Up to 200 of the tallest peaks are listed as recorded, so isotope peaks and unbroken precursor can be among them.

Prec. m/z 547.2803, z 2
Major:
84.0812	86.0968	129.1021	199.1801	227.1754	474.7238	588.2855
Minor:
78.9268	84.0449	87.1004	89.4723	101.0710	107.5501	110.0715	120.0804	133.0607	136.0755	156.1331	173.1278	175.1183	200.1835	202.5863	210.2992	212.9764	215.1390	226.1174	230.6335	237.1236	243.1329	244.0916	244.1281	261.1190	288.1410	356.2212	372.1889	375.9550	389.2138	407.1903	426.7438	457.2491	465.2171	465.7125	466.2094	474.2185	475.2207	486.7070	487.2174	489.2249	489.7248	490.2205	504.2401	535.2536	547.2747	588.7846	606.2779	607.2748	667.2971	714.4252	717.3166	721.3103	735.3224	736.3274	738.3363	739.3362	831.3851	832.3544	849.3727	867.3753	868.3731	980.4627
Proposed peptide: IIEAYDKQN - 0.99
Mods: none
Intensity explained: 57%
Cleavages seen: 8 of 8
Protein's organism: Bacillus atrophaeus
Residues the ladder does not order: none
Marked peaks: {"84.0449": "Imm-E-18", "84.0812": "Imm-K-17", "86.0968": "Imm-L/I", "87.1004": "Imm-L/I iso1", "101.0710": "Imm-Q", "133.0607": "y1", "136.0755": "Imm-Y", "199.1801": "a2", "200.1835": "a2 iso1", "215.1390": "int IE-28", "227.1754": "b2", "243.1329": "int IE", "244.0916": "y2-17", "244.1281": "int DK", "261.1190": "y2", "356.2212": "b3", "372.1889": "y3-17", "389.2138": "y3", "407.1903": "int YDK", "487.2174": "y4-17", "504.2401": "y4", "535.2536": "int YDKQ", "547.2747": "precursor^2", "667.2971": "y5", "721.3103": "y6-17", "738.3363": "y6", "739.3362": "y6 iso1", "849.3727": "y7-18", "867.3753": "y7", "868.3731": "y7 iso1", "980.4627": "y8"}

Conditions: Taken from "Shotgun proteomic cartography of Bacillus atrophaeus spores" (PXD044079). Origin (species): Bacillus atrophaeus ATCC 9372. Experimental condition: strain: ATCC 9372; material: spores; extract: SDS-PAGE single band, trypsin digest. Proteolysis was carried out with trypsin. MS/MS acquired on Q Exactive HF.